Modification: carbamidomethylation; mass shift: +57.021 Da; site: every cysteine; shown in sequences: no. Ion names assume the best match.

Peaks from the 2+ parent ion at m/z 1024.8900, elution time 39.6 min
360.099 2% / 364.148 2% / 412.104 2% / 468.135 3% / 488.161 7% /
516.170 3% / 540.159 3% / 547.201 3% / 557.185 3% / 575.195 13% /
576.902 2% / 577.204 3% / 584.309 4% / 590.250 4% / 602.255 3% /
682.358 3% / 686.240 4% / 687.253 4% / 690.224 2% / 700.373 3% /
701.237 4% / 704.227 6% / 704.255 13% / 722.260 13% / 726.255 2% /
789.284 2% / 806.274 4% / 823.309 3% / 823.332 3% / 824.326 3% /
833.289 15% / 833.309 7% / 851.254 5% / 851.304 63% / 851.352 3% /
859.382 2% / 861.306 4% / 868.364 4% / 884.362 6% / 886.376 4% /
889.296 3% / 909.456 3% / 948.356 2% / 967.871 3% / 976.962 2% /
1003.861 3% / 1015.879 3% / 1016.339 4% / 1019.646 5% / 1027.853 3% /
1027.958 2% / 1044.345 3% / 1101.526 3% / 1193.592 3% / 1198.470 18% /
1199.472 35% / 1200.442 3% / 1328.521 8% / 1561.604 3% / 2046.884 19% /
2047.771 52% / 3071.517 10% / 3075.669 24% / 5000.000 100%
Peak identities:
y8 884.362
y11 1198.470
y14 1561.604
b3 360.099
b4 488.161
b5 575.195
b6 722.260
b7 851.304
b8 948.356
b5-H2O 557.185
b6-H2O 704.255
b7-H2O 833.289
a5 547.201
a7 823.309
prec-H2O^2 1015.879
internal SFE 364.148
Sequence: DDEQSFEPGCSDADGEYK [90%]
Modified residues: only the fixed ones
Theoretical neutral mass: 2047.7589 Da
Mass error: +3.2 ppm
Explained intensity: 31%
Cleavages seen: 7 of 17
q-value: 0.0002
Measured neutral mass: 2047.765 Da
Stretches of unproven order: D1-E3, G9-C10, S11-K18

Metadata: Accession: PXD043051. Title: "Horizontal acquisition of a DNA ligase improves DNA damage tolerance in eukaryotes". This sample is of Adineta vaga origin. Conditions of this sample: material: whole animal soluble protein extract. The protease used was trypsin. The spectra were recorded on timsTOF Pro.